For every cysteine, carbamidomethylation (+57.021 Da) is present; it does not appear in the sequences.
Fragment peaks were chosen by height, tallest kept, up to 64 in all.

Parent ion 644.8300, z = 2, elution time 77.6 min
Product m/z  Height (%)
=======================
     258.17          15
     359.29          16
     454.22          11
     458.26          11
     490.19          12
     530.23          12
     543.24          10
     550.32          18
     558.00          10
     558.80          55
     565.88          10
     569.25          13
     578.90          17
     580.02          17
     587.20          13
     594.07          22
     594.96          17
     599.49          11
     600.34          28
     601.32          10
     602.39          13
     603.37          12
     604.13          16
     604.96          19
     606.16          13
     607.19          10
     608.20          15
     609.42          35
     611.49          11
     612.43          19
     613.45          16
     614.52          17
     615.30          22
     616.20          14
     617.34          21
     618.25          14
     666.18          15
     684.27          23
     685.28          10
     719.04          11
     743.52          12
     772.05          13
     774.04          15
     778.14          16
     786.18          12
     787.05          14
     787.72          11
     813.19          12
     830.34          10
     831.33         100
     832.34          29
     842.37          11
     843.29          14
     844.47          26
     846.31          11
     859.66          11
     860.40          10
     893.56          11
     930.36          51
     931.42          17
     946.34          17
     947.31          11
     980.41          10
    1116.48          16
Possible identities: {"TAWVFDDK[+8.0142]YK[+8.0142]": "99%"}
Chemical formula: C49[13C]12H85N9[15N]4O17; Calculated mass: 1287.6470 Da; Precursor error: -1.2 ppm; Explained intensity: 31%; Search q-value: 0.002; From protein: Eukaryotic translation initiation factor 2 subunit 1 (EIF2S1, P05198); Position in protein: 134-143; Taxon: Homo sapiens; Order not shown by the fragments: T1-A2, K8-K10
Annotated peaks: 454.22: y3 | 569.25: y4 | 684.27: y5 | 831.33: y6 | 930.36: y7 | 558.80: y8(2+) | 458.26: b4 | 587.20: b5-18 | 1116.48: y8 or b9-18 | 685.28: y5+i | 832.34: y6+i | 931.42: y7+i

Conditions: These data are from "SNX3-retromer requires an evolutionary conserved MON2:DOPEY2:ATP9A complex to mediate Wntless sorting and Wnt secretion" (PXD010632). This one is from Homo sapiens. The study identifies interaction partners of the retromer-associated sorting nexin SNX3 in human cells to understand how SNX3-retromer sorts the Wnt chaperone Wntless. GFP, GFP-SNX3 and GFP-SNX12 expressing RPE-1 cells were SILAC-labelled, immunoisolated with GFP traps, pooled and analysed together in one multiplexed LC-MS/MS dataset. Conditions of this sample: strain: RPE-1; material: cell lysate; extract: GFP nanotrap immunoprecipitation; silac channels: GFP (light), GFP-SNX3 (medium), GFP-SNX12 (heavy). Digestion enzyme: trypsin. Spectra from LTQ Orbitrap Velos, fragmentation method CID. MS2 resolution: low (0.5 m/z tolerance).